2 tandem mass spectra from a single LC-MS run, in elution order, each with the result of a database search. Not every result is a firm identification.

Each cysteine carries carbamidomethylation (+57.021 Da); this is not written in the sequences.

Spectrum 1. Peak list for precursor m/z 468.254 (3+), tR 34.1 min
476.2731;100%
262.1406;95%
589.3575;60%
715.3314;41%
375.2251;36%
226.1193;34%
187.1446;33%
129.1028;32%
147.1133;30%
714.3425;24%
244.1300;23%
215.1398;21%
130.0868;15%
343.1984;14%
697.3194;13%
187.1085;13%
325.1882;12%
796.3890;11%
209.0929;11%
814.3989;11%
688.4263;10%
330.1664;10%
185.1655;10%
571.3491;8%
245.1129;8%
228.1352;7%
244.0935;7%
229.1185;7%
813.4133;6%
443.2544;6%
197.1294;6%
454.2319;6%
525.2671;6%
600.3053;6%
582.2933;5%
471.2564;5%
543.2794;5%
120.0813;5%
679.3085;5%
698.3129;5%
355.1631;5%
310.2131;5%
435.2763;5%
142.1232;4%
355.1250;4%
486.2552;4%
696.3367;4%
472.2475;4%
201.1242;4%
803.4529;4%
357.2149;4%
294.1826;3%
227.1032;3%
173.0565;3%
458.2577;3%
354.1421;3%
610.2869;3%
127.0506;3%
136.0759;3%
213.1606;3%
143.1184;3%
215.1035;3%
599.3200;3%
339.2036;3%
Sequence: DKVQ[Deamidated]AGDVITIDK
Confidence: 0.99
Calculated mass: 1401.7351 Da
Cleavages seen: 10 of 12
Observed mass: 1401.740 Da
Stretches of unproven order: D1-K2, Q4-A5
Peak identities: 476.2731 (y4), 262.1406 (y2), 589.3575 (y5), 715.3314 (b7), 375.2251 (y3), 226.1193 (b2-H2O), 187.1446 (IT-CO internal), 129.1028 (y1-H2O), 147.1133 (y1), 244.1300 (b2), 215.1398 (IT internal), 130.0868 (y1-NH3), 343.1984 (b3), 697.3194 (b7-H2O), 187.1085 (DV-CO internal), 325.1882 (b3-H2O), 796.3890 (b8-H2O), 814.3989 (b8), 688.4263 (y6), 330.1664 (TID internal), 185.1655 (VI-CO internal), 571.3491 (y5-H2O), 245.1129 (y2-NH3), 244.0935 (AGD internal), 229.1185 (VQ[Deamidated] internal), 443.2544 (ITID internal), 197.1294 (IT-H2O internal), 454.2319 (b4-H2O), 525.2671 (b5-H2O), 600.3053 (b6), 582.2933 (b6-H2O), 543.2794 (b5), 201.1242 (VQ[Deamidated]-CO internal), 803.4529 (y7), 357.2149 (y3-H2O), 227.1032 (b2-NH3), 173.0565 (GD internal), 458.2577 (y4-H2O), 213.1606 (VI internal), 215.1035 (DV internal)

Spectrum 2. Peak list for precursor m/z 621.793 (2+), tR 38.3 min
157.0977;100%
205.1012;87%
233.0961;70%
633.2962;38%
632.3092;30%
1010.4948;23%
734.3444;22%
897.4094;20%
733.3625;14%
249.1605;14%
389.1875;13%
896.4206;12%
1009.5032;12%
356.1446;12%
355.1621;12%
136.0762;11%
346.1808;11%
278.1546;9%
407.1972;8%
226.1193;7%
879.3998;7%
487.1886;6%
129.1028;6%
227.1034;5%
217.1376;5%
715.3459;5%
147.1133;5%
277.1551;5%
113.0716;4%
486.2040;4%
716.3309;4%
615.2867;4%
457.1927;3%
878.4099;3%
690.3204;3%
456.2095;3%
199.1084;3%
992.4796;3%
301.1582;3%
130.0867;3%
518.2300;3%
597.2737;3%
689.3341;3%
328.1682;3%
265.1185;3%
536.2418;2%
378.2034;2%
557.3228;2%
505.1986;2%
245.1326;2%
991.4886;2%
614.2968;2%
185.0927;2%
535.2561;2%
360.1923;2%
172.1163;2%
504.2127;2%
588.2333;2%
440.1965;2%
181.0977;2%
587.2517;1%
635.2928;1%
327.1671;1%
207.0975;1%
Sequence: TMLYTPQ[Deamidated]EMK
Confidence: 0.80
Other possibilities: TMLYTPQEMK as its M+1 isotope, 0.20
Observed mass: 1241.571 Da
Peak identities (first sequence): 205.1012 (a2), 233.0961 (b2), 633.2962 (y5), 1010.4948 (y8), 734.3444 (y6), 897.4094 (y7), 249.1605 (LY-CO internal), 389.1875 (y3-H2O), 356.1446 (PQ[Deamidated]E internal), 136.0762 (imm Y), 346.1808 (b3), 278.1546 (y2), 407.1972 (y3), 879.3998 (y7-H2O), 487.1886 (PQ[Deamidated]EM internal), 129.1028 (y1-H2O), 227.1034 (PQ[Deamidated] internal), 217.1376 (ML-CO internal), 147.1133 (y1), 277.1551 (LY internal), 716.3309 (y6-H2O), 615.2867 (y5-H2O), 457.1927 (TPQ[Deamidated]E internal), 199.1084 (TP internal), 992.4796 (y8-H2O), 130.0867 (y1-NH3), 518.2300 (y4-H2O), 689.3341 (b6-H2O), 328.1682 (b3-H2O), 265.1185 (YT internal), 536.2418 (y4), 378.2034 (LYT internal), 245.1326 (ML internal), 360.1923 (LYT-H2O internal), 440.1965 (y7-H2O^2), 181.0977 (TP-H2O internal)

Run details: The sample was obtained from Homo sapiens. The digestion used trypsin. Fragmentation was done with HCD.